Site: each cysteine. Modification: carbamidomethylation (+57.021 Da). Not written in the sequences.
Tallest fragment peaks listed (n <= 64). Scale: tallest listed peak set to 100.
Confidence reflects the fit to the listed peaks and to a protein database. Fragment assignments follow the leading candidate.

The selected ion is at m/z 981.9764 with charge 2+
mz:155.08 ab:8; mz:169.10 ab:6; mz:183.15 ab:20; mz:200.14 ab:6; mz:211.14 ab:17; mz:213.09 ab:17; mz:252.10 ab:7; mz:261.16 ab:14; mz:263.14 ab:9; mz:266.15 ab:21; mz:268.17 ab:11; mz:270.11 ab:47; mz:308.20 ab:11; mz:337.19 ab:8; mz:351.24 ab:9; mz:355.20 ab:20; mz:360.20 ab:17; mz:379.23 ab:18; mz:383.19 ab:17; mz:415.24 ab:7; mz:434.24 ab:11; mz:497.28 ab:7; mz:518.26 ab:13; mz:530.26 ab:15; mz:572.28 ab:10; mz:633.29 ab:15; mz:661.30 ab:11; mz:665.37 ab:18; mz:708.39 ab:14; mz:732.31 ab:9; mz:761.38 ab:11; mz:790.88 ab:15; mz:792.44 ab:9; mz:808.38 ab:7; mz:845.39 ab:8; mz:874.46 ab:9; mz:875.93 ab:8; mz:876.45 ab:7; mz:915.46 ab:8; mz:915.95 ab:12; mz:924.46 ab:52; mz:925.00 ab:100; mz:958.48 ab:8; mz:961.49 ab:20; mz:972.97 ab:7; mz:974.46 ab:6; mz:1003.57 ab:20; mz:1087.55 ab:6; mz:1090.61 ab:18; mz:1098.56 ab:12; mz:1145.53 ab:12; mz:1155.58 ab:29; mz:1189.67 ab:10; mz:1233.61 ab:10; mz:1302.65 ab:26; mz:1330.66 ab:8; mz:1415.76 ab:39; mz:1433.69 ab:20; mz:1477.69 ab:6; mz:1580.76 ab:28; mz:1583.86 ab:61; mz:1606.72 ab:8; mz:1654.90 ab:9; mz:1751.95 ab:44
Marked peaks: {"y16^2+": 924.46, "b3": 270.11, "y10": 1155.58, "y13": 1580.76, "y11": 1302.65, "y8": 961.49, "y12": 1433.69, "a4": 355.20, "b2": 213.09, "b4": 383.19, "y13^2+": 790.88, "b5": 530.26, "y5": 633.29, "y2": 261.16, "y4": 518.26, "y16-NH3^2+": 915.95, "y9": 1098.56, "b6": 661.30, "internal PGI": 268.17, "y6": 761.38, "y7": 874.46, "internal PG": 155.08, "y15^2+": 875.93, "y16-H2O^2+": 915.46, "b12": 1330.66, "b7": 808.38, "precursor-H2O^2+": 972.97, "b3-H2O": 252.10, "internal PGIF": 415.24}
Proposed sequence: DPGIFMFGHSLKDEQNK (near certain)
Modified residues: none; Elemental formula: C87H131N23O27S; Monoisotopic mass: 1961.9305 Da; Precursor mass error: +3.9 ppm; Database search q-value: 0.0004; Measured neutral mass: 1961.938 Da
Another precursor seems to contribute: NLKEEDFQLLCPDGQR (2+, m/z 981.47): y3 360.20, y5 572.28, y6 732.31, y7 845.39, y8 958.48, y10 1233.61, y13 1606.72

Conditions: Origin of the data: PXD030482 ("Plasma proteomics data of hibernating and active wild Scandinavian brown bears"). The analysed material came from Ursus arctos arctos. The sample: material: blood plasma (EDTA); extract: 50K MWCO filter permeate. Proteins were proteolysed with trypsin. The fragmentation method was HCD, and the measurements were made on Q Exactive HF.